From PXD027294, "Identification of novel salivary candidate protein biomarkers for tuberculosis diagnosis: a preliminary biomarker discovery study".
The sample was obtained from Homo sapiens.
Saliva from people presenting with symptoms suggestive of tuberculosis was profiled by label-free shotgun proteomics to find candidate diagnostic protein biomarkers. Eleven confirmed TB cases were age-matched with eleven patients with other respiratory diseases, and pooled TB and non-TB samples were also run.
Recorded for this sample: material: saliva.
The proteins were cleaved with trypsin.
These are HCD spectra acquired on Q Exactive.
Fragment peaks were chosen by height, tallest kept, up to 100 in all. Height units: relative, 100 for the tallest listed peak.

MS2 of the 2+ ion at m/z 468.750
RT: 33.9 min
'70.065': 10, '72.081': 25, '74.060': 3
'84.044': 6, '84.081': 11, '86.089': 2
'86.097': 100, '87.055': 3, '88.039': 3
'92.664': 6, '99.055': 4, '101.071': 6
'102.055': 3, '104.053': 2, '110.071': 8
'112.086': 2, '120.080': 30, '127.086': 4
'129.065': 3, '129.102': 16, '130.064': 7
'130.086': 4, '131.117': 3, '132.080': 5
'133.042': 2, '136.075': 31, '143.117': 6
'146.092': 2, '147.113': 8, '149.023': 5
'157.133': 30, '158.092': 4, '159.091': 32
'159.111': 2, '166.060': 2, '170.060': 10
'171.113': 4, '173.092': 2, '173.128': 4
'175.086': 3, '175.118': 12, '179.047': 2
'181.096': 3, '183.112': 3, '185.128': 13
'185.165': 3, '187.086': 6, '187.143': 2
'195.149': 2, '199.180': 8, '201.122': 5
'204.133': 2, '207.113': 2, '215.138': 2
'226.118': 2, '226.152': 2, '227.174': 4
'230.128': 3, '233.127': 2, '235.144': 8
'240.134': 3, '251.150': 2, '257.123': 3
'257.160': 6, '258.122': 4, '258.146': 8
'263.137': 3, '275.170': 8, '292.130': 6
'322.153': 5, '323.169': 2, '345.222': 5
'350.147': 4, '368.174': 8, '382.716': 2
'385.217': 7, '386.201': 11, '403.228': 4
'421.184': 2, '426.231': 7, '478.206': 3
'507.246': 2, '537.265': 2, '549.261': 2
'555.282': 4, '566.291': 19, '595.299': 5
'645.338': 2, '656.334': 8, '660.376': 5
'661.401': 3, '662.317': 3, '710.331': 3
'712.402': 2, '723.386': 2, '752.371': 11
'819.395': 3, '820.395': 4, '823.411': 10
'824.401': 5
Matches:
1. WAYLQQK | outside chance
2. LSWFQQK | outside chance
Different peptides fit this precursor.
Measured neutral mass: 935.485 Da
Identified fragments (best match): 84.044 is imm(Q-NH3), 84.081 is imm(K-NH3), 86.097 is imm(L/I), 101.071 is imm(Q), 129.102 is y1-H2O+, 130.086 is y1-NH3+, 136.075 is imm(Y), 147.113 is y1+, 159.091 is imm(W), 230.128 is a2+, 257.160 is y2-H2O+, 258.122 is b2+, 258.146 is y2-NH3+, 275.170 is y2+, 385.217 is y3-H2O+, 386.201 is y3-NH3+, 403.228 is y3+, 421.184 is b3+